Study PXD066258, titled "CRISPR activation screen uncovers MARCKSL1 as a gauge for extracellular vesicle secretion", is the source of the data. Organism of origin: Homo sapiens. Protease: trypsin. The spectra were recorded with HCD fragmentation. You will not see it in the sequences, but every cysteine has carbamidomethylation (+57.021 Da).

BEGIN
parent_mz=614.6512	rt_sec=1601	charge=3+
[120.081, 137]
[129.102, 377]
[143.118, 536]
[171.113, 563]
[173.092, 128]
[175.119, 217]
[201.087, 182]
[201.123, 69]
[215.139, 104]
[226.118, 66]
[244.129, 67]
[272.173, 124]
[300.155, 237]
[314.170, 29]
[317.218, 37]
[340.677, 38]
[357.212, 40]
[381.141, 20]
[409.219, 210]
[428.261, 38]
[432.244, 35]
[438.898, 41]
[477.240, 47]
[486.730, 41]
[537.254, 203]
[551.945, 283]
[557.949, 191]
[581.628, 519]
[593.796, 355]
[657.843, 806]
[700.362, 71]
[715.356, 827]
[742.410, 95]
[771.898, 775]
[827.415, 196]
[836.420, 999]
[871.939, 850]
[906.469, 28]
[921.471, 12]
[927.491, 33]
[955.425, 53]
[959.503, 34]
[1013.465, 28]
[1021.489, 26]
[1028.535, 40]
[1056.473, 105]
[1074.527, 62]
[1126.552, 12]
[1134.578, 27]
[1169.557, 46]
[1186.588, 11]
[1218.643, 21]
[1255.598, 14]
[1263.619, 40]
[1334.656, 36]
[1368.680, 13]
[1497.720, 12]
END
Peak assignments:
- 175.119: y1
- 409.219: y3
- 340.677: y5(2+)
- 486.730: y7(2+)
- 537.254: y8(2+)
- 1186.588: y9
- 593.796: y9(2+)
- 657.843: y10(2+)
- 715.356: y11(2+)
- 771.898: y12(2+)
- 836.420: y13(2+)
- 557.949: y13(3+)
- 871.939: y14(2+)
- 581.628: y14(3+)
- 171.113: b2
- 300.155: b3
- 955.425: y7-NH3
- 1056.473: y8-NH3
- 1169.557: y9-NH3
- 827.415: y13-H2O(2+)
- 143.118: a2
- 921.471: prec(2+)
- 173.092: internal-AE-CO
- 201.087: internal-AE
- 215.139: internal-IT
- 244.129: internal-DK
- 314.170: internal-AEL
- 357.212: internal-LDK
- 120.081: imm. F
Plausible peptides:
* VAELDKITYERDSFR: 0.99
Modifications: none; Share of listed intensity explained: 83%; Backbone bonds with an ion: 11 of 14; Protein's organism: Homo sapiens; Precursor neutral mass: 1840.932 Da; Order not fixed by the main ion series: Y9-E10, R11-D12, S13-F14